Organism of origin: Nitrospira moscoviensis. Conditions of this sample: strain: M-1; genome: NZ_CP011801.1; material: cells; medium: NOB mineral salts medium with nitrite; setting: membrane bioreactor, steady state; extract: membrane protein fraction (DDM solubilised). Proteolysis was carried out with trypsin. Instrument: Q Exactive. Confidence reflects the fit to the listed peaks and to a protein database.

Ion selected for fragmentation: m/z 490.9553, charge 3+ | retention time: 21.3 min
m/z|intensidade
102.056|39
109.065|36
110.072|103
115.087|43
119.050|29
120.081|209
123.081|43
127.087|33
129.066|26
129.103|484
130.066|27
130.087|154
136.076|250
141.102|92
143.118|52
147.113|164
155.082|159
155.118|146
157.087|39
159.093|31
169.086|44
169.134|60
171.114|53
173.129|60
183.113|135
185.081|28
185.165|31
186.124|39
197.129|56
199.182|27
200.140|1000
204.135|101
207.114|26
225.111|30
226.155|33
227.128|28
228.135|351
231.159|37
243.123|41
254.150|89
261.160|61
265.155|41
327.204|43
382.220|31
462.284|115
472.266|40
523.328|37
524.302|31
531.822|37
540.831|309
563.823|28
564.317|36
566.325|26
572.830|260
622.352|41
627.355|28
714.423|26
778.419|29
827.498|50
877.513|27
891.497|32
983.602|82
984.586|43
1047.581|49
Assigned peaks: y1-H2O 129.103, y1-NH3 130.087, y1 147.113, y2-H2O 186.124, a2 200.140, y2 204.135, b2 228.135, internal VPG 254.150, b3 327.204, y11^3 382.220, y10^2 524.302, y11-CH4SO^2 540.831, y11-H2O^2 563.823, y11-NH3^2 564.317, y11^2 572.830, y12^2 622.352, y7-CH4SO 714.423, y7 778.419, y8 891.497, y10-CH4SO 983.602, y10 1047.581
What it could be:
* NIVPGVIRIGTM(+15.99)GK	99%
Modifications: oxidation on M12; Molecular formula: C64H115N19O18S; Calculated mass: 1469.8388 Da; Precursor error: +3.6 ppm; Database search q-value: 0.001; Protein: EfeO-type cupredoxin-like domain-containing protein (NITMOv2_3898, A0A0K2GH47); Residues whose order the peaks leave open: N1-I2, G5-V6, R8-M12